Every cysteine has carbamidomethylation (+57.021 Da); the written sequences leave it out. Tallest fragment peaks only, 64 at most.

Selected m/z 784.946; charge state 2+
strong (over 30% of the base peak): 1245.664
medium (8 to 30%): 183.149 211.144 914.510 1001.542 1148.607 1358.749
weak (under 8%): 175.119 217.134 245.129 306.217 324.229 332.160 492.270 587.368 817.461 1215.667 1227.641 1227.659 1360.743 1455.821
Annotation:
  175.119 y1 +R
  587.368 y4 +LLW
  817.461 y6 +TE
  914.510 y7 +P
  1001.542 y8 +S
  1148.607 y9 +F
  1245.664 y10 +P
  1358.749 y11 +L
  211.144 b2 +LP
  324.229 b3 +L
  492.270 y8-H2O^2+
  1227.659 y10-H2O
  306.217 b3-H2O
  183.149 a2
  217.134 int(PF-CO)
  245.129 int(PF)
  332.160 int(PFS)
Rank 1: LPLPFSPTELLWR
How sure: 99%
Mods: none | Chemical formula: C77H117N17O18 | Calculated monoisotopic mass: 1567.8762 Da | Matched intensity: 97% | Observed mass: 1567.877 Da | Order taken from the database: L1-P2, T8-E9, L10-W12

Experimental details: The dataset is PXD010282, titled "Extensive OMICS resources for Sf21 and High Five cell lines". Organisms in this study: Spodoptera frugiperda and Trichoplusia ni. Experimental condition: strain: High Five; material: cells; extract: tryptic peptides, high pH reversed-phase prefractionated; method: MaxQuant Andromeda peak list, HCD FTMS. The protease used was trypsin. These are deconvoluted peaks, so an ion of higher charge, the precursor included, can appear at its 1+ m/z.